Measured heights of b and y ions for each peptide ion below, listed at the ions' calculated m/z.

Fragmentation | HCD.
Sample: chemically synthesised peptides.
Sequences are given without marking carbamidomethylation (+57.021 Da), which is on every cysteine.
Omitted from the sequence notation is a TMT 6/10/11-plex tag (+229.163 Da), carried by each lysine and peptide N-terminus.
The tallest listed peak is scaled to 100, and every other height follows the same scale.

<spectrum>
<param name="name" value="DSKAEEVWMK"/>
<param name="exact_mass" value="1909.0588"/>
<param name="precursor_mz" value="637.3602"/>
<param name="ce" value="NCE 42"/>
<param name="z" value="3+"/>
<mz>345.197 376.276 395.247 430.766 432.229 495.287 507.316 559.808 609.343 693.396 702.382 739.926 767.902 783.442 789.487 792.464 860.524 921.507 989.567 1050.549 1118.609 1121.586 1217.678</mz>
<intensity>35.0 75.0 10.0 9.0 9.0 39.0 52.0 100.0 39.0 39.0 11.0 1.0 3.0 9.0 2.0 13.0 2.0 6.0 6.0 4.0 13.0 4.0 6.0</intensity>
<ann>"b1" "y1" "b3²⁺" "b4²⁺" "b2" "b5²⁺" "y2" "b6²⁺" "b7²⁺" "y3" "b8²⁺" "y8²⁺" "b9²⁺" "y9²⁺" "b3" "y4" "b4" "y5" "b5" "y6" "b6" "y7" "b7"</ann>
</spectrum>

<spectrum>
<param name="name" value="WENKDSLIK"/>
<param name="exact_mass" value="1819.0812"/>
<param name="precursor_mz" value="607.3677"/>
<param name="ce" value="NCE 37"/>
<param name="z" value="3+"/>
<mz>376.276 416.250 489.360 508.800 545.292 566.314 581.384 602.444 609.830 638.405 659.335 666.372 689.476 702.927 722.914 804.503 1131.620 1218.652 1331.736</mz>
<intensity>100.0 33.0 47.0 8.0 37.0 89.0 11.0 17.0 40.0 27.0 15.0 35.0 79.0 29.0 19.0 25.0 11.0 5.0 5.0</intensity>
<ann>"y1" "b1" "y2" "b4²⁺" "b2" "b5²⁺" "y6²⁺" "y3" "b6²⁺" "y7²⁺" "b3" "b7²⁺" "y4" "y8²⁺" "b8²⁺" "y5" "b5" "b6" "b7"</ann>
</spectrum>

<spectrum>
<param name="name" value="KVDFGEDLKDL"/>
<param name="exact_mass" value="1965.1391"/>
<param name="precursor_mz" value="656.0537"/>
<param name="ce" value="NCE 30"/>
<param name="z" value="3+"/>
<mz>247.129 294.218 343.752 401.265 474.800 503.310 567.832 604.387 625.345 681.887 717.471 801.523 832.498 860.516 1018.562 1165.630 1249.683 1280.657</mz>
<intensity>1.0 4.0 4.0 100.0 8.0 4.0 10.0 6.0 39.0 5.0 17.0 2.0 6.0 2.0 4.0 19.0 1.0 2.0</intensity>
<ann>"y2" "b1²⁺" "b2²⁺" "b3²⁺" "b4²⁺" "b5²⁺" "b6²⁺" "y3" "b7²⁺" "b8²⁺" "y4" "b3" "y5" "b9²⁺" "y7" "y8" "b7" "y9"</ann>
</spectrum>

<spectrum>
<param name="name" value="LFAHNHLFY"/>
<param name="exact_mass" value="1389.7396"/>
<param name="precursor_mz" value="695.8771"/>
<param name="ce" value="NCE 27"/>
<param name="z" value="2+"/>
<mz>329.150 343.254 349.713 406.734 475.264 490.323 531.806 561.360 579.293 605.340 693.336 698.419 812.462 949.521 1048.500 1062.605</mz>
<intensity>2.0 3.0 2.0 12.0 100.0 3.0 83.0 6.0 5.0 46.0 3.0 15.0 30.0 6.0 1.0 2.0</intensity>
<ann>"y2" "b1" "b4²⁺" "b5²⁺" "b6²⁺" "b2" "b7²⁺" "b3" "y4" "b8²⁺" "y5" "b4" "b5" "b6" "y8" "b7"</ann>
</spectrum>

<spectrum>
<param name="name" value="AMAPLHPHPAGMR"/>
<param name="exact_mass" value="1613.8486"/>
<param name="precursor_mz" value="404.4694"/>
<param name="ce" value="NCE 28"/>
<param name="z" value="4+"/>
<mz>175.119 266.139 301.207 301.485 306.159 334.668 363.181 371.531 383.195 425.744 432.248 434.218 451.724 474.270 503.285 508.266 531.271 542.800 556.793 600.338 655.355 668.330 713.422 765.382 850.481</mz>
<intensity>61.0 47.0 51.0 4.0 2.0 11.0 36.0 4.0 16.0 15.0 65.0 62.0 9.0 16.0 100.0 7.0 91.0 13.0 7.0 10.0 3.0 20.0 53.0 66.0 19.0</intensity>
<ann>"y1" "y5²⁺" "b1" "y8³⁺" "y2" "y6²⁺" "y3" "y10³⁺" "y7²⁺" "b6²⁺" "b2" "y4" "y8²⁺" "b7²⁺" "b3" "y9²⁺" "y5" "b8²⁺" "y10²⁺" "b4" "b11²⁺" "y6" "b5" "y7" "b6"</ann>
</spectrum>

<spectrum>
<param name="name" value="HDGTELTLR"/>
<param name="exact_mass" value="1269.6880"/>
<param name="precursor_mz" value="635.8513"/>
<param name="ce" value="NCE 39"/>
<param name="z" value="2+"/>
<mz>175.119 288.203 367.229 385.188 389.251 441.730 482.256 492.253 502.335 539.278 640.325 769.368 789.446 882.452 904.473 983.500 1096.584</mz>
<intensity>84.0 21.0 30.0 45.0 8.0 15.0 54.0 7.0 30.0 6.0 14.0 49.0 100.0 20.0 38.0 14.0 10.0</intensity>
<ann>"y1" "y2" "b1" "b5²⁺" "y3" "b6²⁺" "b2" "b7²⁺" "y4" "b3" "b4" "b5" "y7" "b6" "y8" "b7" "b8"</ann>
</spectrum>

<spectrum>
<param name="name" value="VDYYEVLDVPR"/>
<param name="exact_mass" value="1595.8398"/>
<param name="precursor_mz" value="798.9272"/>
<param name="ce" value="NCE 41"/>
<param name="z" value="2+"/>
<mz>175.119 272.172 329.239 371.240 444.266 486.267 599.351 607.329 698.420 770.392 827.462 899.435 990.525 998.503 1111.587 1153.589 1226.614 1268.616 1325.683 1422.735</mz>
<intensity>37.0 38.0 16.0 100.0 69.0 6.0 4.0 36.0 14.0 34.0 6.0 78.0 7.0 30.0 7.0 32.0 38.0 14.0 1.0 3.0</intensity>
<ann>"y1" "y2" "b1" "y3" "b2" "y4" "y5" "b3" "y6" "b4" "y7" "b5" "y8" "b6" "b7" "y9" "b8" "y10" "b9" "b10"</ann>
</spectrum>

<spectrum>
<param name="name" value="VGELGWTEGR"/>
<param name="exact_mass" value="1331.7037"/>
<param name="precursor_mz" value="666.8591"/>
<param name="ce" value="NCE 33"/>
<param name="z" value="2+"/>
<mz>175.119 232.140 329.239 361.183 386.260 462.231 515.303 628.387 648.310 685.408 705.331 818.416 871.488 947.458 972.535 1004.480 1101.578 1158.599</mz>
<intensity>25.0 100.0 43.0 5.0 8.0 6.0 34.0 16.0 4.0 26.0 12.0 18.0 14.0 3.0 10.0 30.0 19.0 8.0</intensity>
<ann>"y1" "y2" "b1" "y3" "b2" "y4" "b3" "b4" "y5" "b5" "y6" "y7" "b6" "y8" "b7" "y9" "b8" "b9"</ann>
</spectrum>